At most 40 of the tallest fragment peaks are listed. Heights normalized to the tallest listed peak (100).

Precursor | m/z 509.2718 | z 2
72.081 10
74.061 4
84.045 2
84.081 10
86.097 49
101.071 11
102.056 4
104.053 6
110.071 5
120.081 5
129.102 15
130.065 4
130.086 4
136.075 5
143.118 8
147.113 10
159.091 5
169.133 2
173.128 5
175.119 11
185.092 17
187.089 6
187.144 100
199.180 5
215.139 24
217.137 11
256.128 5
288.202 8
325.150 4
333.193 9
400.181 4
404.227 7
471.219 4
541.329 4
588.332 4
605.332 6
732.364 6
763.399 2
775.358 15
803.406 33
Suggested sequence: TLAEQAAWK
Conf.: confident, 99%
Close rivals: none in contention
Molecular formula: C46H72N12O14; Theoretical neutral mass: 1016.5291 Da; Error: -0.0 ppm; Bond coverage: 5 of 8; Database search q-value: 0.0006
Peak labels:
| m/z | ion |
|---|---|
| 147.113 | y(1) +K |
| 333.193 | y(2) +W |
| 404.227 | y(3) +A |
| 732.364 | y(6) +EQA |
| 803.406 | y(7) +A |
| 215.139 | b(2) +TL |
| 129.102 | y(1)-H2O |
| 130.086 | y(1)-NH3 |
| 74.061 | a(1) |
| 187.144 | a(2) |
| 400.181 | internal-AEQA |
| 84.045 | immonium E-H2O |
| 84.081 | immonium K-NH3 |
| 86.097 | immonium L/I |
| 101.071 | immonium Q |
| 102.056 | immonium E |
| 159.091 | immonium W |

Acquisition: Peptides were produced with trypsin as the protease. Instrument: Q Exactive HF.